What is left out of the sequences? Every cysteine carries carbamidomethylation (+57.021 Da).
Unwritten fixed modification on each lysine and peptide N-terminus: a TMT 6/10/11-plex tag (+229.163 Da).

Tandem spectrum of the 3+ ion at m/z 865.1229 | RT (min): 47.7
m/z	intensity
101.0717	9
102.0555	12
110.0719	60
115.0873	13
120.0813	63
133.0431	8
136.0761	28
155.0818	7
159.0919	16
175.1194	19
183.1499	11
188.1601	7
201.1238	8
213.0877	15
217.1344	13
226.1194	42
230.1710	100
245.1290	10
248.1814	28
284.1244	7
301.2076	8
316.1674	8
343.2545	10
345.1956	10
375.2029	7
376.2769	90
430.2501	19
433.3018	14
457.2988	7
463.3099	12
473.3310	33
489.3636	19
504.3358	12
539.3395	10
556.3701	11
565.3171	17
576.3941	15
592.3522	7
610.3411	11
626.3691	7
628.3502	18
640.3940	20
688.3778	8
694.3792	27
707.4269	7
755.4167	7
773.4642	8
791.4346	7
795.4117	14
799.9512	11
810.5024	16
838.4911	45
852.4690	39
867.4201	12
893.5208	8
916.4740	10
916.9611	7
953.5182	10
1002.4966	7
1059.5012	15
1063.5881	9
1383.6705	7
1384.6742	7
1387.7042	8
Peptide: AEPTPLPQFPFADTPDTYK
Match confidence: 90%
Other candidates: -
Monoisotopic mass: 2592.3518 Da; Bond coverage: 11 of 18; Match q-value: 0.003; From protein: Titin (TTN, Q8WZ42); Residues: 873-891
Assigned peaks: 101.0717 [imm Q], 102.0555 [imm E], 120.0813 [imm F], 136.0761 [imm Y], 230.1710 [tag ion], 301.2076 [b_1], 316.1674 [int. PFA], 376.2769 [y_1], 430.2501 [b_2], 539.3395 [y_2], 610.3411 [b_4-H2O], 628.3502 [b_4], 640.3940 [y_3], 755.4167 [y_4], 838.4911 [b_6], 852.4690 [y_5], 953.5182 [y_6], 1063.5881 [b_8]

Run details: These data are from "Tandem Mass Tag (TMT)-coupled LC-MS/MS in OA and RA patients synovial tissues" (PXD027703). The analysed material came from Homo sapiens. Recorded for this sample: run type: fraction series; material: synovial tissue; mixed groups: rheumatoid arthritis pools and osteoarthritis pools; extract: high pH reversed-phase peptide fraction. Proteins were proteolysed with trypsin. The instrument in this experiment was Q Exactive; ions were fragmented by HCD.